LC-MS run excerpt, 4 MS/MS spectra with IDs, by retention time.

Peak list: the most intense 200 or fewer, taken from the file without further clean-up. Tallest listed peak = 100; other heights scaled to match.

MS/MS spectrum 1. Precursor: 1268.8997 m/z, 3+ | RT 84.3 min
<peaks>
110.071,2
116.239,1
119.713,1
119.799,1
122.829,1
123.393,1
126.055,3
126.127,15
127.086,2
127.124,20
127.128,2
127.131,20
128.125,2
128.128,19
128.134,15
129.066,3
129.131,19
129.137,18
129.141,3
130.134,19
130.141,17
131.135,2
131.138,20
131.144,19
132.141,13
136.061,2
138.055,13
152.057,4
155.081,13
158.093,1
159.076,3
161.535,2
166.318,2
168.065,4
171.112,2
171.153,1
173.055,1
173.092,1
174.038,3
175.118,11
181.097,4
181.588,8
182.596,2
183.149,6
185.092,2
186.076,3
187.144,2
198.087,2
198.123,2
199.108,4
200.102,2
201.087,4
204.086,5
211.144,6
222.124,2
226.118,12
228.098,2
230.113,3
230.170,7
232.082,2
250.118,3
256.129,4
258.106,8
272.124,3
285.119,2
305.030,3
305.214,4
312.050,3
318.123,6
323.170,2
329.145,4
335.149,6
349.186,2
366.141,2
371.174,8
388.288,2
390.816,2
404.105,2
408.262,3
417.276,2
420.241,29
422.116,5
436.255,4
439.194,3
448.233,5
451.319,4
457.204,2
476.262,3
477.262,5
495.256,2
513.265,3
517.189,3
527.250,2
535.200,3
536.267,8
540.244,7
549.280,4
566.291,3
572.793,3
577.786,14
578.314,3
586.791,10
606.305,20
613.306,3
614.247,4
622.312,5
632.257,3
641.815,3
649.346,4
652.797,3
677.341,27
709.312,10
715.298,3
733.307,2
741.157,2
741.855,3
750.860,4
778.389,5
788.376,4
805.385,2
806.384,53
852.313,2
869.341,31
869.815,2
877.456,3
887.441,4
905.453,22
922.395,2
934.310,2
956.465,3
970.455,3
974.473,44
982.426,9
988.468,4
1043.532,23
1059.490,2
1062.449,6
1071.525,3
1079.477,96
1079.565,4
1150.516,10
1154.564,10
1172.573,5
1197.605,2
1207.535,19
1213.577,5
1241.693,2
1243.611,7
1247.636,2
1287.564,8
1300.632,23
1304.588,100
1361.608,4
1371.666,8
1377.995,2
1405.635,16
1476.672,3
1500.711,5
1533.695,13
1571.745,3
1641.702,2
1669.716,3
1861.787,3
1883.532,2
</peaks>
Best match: [+304.2071]-N[+0.9840]GEAEVS[+79.9663]PTAGAEAVSGGGSGTGATPGAPLC[+57.0215]C[+57.0215]TLC[+57.0215]R (confidence 0.90)
Calculated monoisotopic mass: 3803.6763 Da
Organism: Mus musculus
Labelled peaks: 1304.588 is y11 | 1079.477 is y8 | 806.384 is b5 | 974.473 is b7-H3PO4 | 869.341 is y6 | 420.241 is b1 | 677.341 is b4 | 1300.632 is b11-H3PO4 | 905.453 is b6 | 127.124 is reporter ion | 606.305 is b3 | 127.131 is reporter ion | 131.138 is reporter ion | 129.131 is reporter ion | 128.128 is reporter ion | 1207.535 is y10 | 131.144 is reporter ion | 130.134 is reporter ion | 129.137 is reporter ion | 130.141 is reporter ion | 1405.635 is y12 | 126.127 is reporter ion | 128.134 is reporter ion | 132.141 is reporter ion | 155.081 is int(PG) | 1533.695 is y14 | 226.118 is int(PGA) | 175.118 is y1 | 709.312 is y5 | 1150.516 is y9 | 982.426 is y7 | 371.174 is int(PLC[+57.0215]) | 1287.564 is y11-NH3 | 1371.666 is b12-H3PO4 | 258.106 is int(GEA) | 540.244 is y8++ | 1243.611 is b10-H3PO4 | 1062.449 is y8-NH3 | 318.123 is y2-NH3 | 211.144 is int(PL) | 183.149 is int(PL-CO) | 335.149 is y2 | 448.233 is y3 | 778.389 is a5 | 1500.711 is b13-H3PO4 | 422.116 is int(C[+57.0215]C[+57.0215]T) | 477.262 is b2 | 1172.573 is b9-H3PO4 | 549.280 is y4 | 436.255 is int(PGAPL) | 329.145 is int(AGAE) | 201.087 is int(EA) | 199.108 is int(PT) | 649.346 is a4 | 305.214 is intact tag | 181.097 is int(PT-H2O) | 887.441 is b6-H2O | 256.129 is int(TPG) | 788.376 is b5-H2O | 230.113 is int(TAG) | 1071.525 is b8-H3PO4 | 877.456 is a6 | 1476.672 is y13 | 1571.745 is b14-H3PO4 | 578.314 is a3 | 272.124 is int(AEA) | 652.797 is y11++ | 535.200 is int(LC[+57.0215]C[+57.0215]T) | 129.066 is int(AG) | 1669.716 is b14 | 159.076 is int(GT) | 129.141 is reporter ion | 852.313 is y6-NH3 | 323.170 is int(PGAP) | 200.102 is int(AGA) | 404.105 is int(C[+57.0215]C[+57.0215]T-H2O) | 127.128 is reporter ion | 127.086 is int(PG-CO) | 171.112 is int(AV) | 128.125 is reporter ion | 131.135 is reporter ion | 158.093 is y1-NH3 | 173.092 is int(TA)

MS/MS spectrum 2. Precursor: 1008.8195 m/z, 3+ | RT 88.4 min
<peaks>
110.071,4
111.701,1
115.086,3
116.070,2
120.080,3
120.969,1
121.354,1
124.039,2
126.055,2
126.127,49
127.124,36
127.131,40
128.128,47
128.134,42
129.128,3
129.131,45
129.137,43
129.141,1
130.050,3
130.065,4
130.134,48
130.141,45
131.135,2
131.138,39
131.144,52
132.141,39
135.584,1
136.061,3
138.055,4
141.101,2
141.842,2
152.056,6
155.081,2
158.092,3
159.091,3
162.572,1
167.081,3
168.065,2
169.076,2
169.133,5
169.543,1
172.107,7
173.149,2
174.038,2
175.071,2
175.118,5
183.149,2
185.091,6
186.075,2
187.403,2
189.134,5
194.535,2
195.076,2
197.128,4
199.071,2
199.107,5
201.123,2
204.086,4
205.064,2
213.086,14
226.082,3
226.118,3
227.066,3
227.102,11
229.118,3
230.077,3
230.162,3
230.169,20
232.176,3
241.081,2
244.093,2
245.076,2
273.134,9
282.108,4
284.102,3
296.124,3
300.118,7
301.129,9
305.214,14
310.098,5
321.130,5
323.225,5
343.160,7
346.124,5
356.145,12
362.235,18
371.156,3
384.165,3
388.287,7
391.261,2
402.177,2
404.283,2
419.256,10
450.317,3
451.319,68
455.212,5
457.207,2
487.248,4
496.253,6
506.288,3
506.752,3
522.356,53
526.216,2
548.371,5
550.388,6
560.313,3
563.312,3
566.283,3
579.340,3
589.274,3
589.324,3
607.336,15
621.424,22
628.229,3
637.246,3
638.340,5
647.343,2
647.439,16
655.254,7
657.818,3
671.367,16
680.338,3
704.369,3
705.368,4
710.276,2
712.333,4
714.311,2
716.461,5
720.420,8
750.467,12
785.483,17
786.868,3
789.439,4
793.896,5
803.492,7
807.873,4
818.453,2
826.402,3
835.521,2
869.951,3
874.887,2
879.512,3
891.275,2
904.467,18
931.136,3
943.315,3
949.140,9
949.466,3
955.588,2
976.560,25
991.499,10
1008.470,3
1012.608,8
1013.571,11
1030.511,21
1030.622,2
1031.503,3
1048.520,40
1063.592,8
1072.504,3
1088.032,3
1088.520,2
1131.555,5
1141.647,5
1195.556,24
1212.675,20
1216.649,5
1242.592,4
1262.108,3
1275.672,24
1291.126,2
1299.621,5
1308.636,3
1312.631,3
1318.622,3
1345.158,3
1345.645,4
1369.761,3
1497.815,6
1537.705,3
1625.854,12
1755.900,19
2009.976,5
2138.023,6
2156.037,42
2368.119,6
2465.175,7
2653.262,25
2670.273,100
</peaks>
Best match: [+304.2071]-NSTLS[+79.9663]DSGM[+15.9949]IDNLPDSPEEVAK[+304.2071] as its M+1 isotope (confidence 0.90); [+304.2071]-NSTLSDS[+79.9663]GM[+15.9949]IDNLPDSPEEVAK[+304.2071] as its M+1 isotope (confidence 0.10)
Localization is not certain.
Calculated monoisotopic mass: 3022.4339 Da
Organism: Mus musculus
Labelled peaks, taking the likeliest candidate: 451.319 is y1 | 522.356 is y2 | 131.144 is reporter ion | 126.127 is reporter ion | 130.134 is reporter ion | 128.128 is reporter ion | 130.141 is reporter ion | 129.131 is reporter ion | 129.137 is reporter ion | 128.134 is reporter ion | 1048.520 is b8-H3PO4 | 127.131 is reporter ion | 132.141 is reporter ion | 131.138 is reporter ion | 127.124 is reporter ion | 976.560 is y6 | 1275.672 is y9 | 1195.556 is b9-H3PO4 | 621.424 is y3 | 904.467 is b6-H3PO4 | 607.336 is b3 | 305.214 is intact tag | 356.145 is int(PEE) | 750.467 is y4 | 991.499 is b7-H3PO4 | 419.256 is b1 | 720.420 is b4 | 1063.592 is y7 | 300.118 is int(PDS) | 343.160 is int(IDN) | 655.254 is int(PDSPEE) | 638.340 is y9++ | 455.212 is int(PEEV) | 789.439 is b5-H3PO4 | 282.108 is int(PDS-H2O) | 506.288 is b2 | 1308.636 is b10-H3PO4 | 589.324 is b3-H2O | 879.512 is y5 | 1537.705 is b12-H3PO4 | 129.128 is reporter ion | 579.340 is a3 | 526.216 is int(PDSPE) | 131.135 is reporter ion | 391.261 is a1 | 129.141 is reporter ion

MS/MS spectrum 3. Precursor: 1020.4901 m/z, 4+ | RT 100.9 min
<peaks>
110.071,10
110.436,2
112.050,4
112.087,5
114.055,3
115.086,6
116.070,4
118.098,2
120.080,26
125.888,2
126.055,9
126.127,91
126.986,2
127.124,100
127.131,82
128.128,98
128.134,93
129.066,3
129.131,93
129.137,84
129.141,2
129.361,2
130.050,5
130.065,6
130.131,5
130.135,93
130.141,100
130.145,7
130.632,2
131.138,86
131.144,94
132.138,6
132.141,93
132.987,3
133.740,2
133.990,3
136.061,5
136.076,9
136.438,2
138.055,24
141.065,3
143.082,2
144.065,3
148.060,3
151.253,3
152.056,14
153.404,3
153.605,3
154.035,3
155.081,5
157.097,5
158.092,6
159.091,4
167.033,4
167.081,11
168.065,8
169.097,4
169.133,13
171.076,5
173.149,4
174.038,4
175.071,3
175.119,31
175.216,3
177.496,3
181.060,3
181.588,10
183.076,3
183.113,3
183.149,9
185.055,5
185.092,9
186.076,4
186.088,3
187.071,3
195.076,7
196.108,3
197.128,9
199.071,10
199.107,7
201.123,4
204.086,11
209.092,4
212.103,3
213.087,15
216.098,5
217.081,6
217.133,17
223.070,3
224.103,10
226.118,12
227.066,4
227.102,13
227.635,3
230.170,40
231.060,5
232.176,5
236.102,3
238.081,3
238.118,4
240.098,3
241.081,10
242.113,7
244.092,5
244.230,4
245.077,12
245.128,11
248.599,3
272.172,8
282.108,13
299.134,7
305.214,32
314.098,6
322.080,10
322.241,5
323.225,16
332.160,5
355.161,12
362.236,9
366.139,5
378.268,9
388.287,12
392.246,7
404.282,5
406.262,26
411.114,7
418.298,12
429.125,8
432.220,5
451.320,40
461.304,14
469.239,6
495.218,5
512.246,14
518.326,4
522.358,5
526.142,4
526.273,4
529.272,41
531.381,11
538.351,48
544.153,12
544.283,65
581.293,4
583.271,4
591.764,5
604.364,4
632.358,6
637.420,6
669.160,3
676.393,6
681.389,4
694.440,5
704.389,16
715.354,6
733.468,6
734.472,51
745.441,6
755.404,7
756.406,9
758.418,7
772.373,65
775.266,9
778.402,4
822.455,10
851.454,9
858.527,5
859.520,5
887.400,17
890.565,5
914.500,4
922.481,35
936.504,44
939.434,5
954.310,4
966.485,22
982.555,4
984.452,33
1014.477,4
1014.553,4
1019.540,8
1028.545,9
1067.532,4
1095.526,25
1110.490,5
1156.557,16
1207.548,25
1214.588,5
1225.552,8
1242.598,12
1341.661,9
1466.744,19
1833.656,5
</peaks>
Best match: [+304.2071]-TPELLTSSRPEQLDPSPFS[+79.9663]QTSAPGSPN[+0.9840]GWPQER (confidence 0.90)
Calculated monoisotopic mass: 4077.9282 Da
Organism: Mus musculus
Labelled peaks: 130.141 is reporter ion | 127.124 is reporter ion | 128.128 is reporter ion | 131.144 is reporter ion | 132.141 is reporter ion | 128.134 is reporter ion | 130.135 is reporter ion | 129.131 is reporter ion | 126.127 is reporter ion | 131.138 is reporter ion | 129.137 is reporter ion | 127.131 is reporter ion | 772.373 is y6 | 936.504 is b14++ | 529.272 is y4 | 984.452 is y8 | 305.214 is intact tag | 175.119 is y1 | 120.080 is F immonium | 406.262 is b1 | 1207.548 is y11-H2O | 887.400 is y7 | 512.246 is y4-NH3 | 355.161 is int(PEQ) | 226.118 is int(APG) | 822.455 is b12++ | 224.103 is int(PGS-H2O) | 1028.545 is b16++ | 378.268 is a1 | 1225.552 is y11 | 130.145 is reporter ion | 758.418 is b11++ | 242.113 is int(PGS) | 715.354 is y5 | 158.092 is y1-NH3 | 632.358 is b3 | 132.138 is reporter ion | 745.441 is b4 | 332.160 is int(SPF) | 432.220 is y3 | 112.087 is R-NH3 immonium | 130.131 is reporter ion | 1110.490 is y10-H2O | 858.527 is b5 | 604.364 is a3 | 159.091 is W immonium | 583.271 is int(PEQLD) | 129.141 is reporter ion

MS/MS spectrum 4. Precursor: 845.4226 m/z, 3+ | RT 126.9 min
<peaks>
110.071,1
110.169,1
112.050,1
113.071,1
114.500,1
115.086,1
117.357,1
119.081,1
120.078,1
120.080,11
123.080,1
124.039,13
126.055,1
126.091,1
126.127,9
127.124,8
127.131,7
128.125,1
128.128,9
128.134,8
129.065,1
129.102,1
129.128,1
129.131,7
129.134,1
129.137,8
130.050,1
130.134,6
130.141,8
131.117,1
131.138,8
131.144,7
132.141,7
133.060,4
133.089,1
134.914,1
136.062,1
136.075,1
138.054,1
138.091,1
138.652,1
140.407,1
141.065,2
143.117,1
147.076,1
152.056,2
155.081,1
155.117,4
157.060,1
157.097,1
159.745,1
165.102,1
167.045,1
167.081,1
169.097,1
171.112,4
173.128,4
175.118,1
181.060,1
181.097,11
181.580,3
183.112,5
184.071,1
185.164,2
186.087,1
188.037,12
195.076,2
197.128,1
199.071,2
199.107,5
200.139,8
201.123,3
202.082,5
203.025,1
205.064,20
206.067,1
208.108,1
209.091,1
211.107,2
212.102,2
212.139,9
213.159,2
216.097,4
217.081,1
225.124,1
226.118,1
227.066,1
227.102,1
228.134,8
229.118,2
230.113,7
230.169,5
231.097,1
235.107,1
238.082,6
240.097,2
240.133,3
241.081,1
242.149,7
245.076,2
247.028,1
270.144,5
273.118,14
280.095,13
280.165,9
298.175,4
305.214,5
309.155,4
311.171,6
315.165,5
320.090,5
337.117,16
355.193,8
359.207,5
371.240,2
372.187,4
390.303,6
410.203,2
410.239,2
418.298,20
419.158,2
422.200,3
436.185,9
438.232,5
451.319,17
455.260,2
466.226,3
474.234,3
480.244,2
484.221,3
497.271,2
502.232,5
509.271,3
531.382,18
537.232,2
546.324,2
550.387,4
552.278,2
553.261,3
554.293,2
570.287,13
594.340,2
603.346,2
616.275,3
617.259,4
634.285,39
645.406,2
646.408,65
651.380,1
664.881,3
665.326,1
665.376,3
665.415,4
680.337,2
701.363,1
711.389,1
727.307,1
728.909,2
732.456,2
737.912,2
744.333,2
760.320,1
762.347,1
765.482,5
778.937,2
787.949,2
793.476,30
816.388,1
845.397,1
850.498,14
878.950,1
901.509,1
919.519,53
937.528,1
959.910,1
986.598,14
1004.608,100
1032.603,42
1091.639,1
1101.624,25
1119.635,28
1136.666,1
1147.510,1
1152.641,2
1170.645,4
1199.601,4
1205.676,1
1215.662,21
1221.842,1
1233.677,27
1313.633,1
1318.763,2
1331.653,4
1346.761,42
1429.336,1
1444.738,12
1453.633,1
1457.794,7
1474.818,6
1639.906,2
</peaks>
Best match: [+304.2071]-LLDFGS[+79.9663]LSNLQVTQPTVGM[+15.9949]N (confidence 0.95)
Calculated monoisotopic mass: 2533.2460 Da
Organism: Mus musculus
Labelled peaks: 646.408 is b3 | 919.519 is b6-H3PO4 | 1346.761 is b10-H3PO4 | 1032.603 is b7-H3PO4 | 634.285 is y6 | 793.476 is b4 | 1119.635 is b8-H3PO4 | 1233.677 is b9-H3PO4 | 205.064 is int(GM[+15.9949]) | 418.298 is b1 | 531.382 is b2 | 337.117 is y3 | 273.118 is y3-CH4SO | 850.498 is b5 | 570.287 is y6-CH4SO | 280.095 is y2 | 1444.738 is b10 | 181.097 is int(PT-H2O) | 120.080 is F immonium | 280.165 is int(PTV-H2O) | 126.127 is reporter ion | 128.128 is reporter ion | 436.185 is y4 | 130.141 is reporter ion | 128.134 is reporter ion | 200.139 is int(NL-CO) | 131.138 is reporter ion | 129.137 is reporter ion | 228.134 is int(NL) | 127.124 is reporter ion | 230.113 is int(TQ) | 129.131 is reporter ion | 127.131 is reporter ion | 132.141 is reporter ion | 242.149 is int(LQ) | 131.144 is reporter ion | 1474.818 is b11-H3PO4 | 130.134 is reporter ion | 390.303 is a1 | 199.107 is int(PT) | 315.165 is int(LSN) | 765.482 is a4 | 183.112 is int(LS-H2O) | 305.214 is intact tag | 320.090 is y3-NH3 | 202.082 is int(SN) | 502.232 is int(PTVGM[+15.9949]) | 1331.653 is b9 | 171.112 is int(PT-CO) | 216.097 is y2-CH4SO | 298.175 is int(PTV) | 372.187 is y4-CH4SO | 617.259 is y6-NH3 | 1199.601 is b8-H2O | 173.128 is int(LS-CO) | 616.275 is y6-H2O | 201.123 is int(LS) | 744.333 is y7-H2O | 537.232 is y5 | 212.102 is int(TQ-H2O) | 455.260 is int(NLQV) | 419.158 is y4-NH3 | 229.118 is int(LD) | 1313.633 is b9-H2O | 226.118 is int(QP) | 762.347 is y7 | 184.071 is int(SN-H2O) | 206.067 is int(GM[+15.9949]) iso1 | 157.097 is int(VG) | 129.134 is reporter ion | 128.125 is reporter ion | 129.102 is int(VG-CO) | 129.128 is reporter ion

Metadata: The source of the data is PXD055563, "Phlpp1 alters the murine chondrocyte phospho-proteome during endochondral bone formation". The specimen is from Mus musculus. The sample: material: chondrocytes; extract: phosphopeptide enriched (Fe-NTA); fraction: 08. The enzyme used for digestion was trypsin. Source instrument: Orbitrap Fusion Lumos.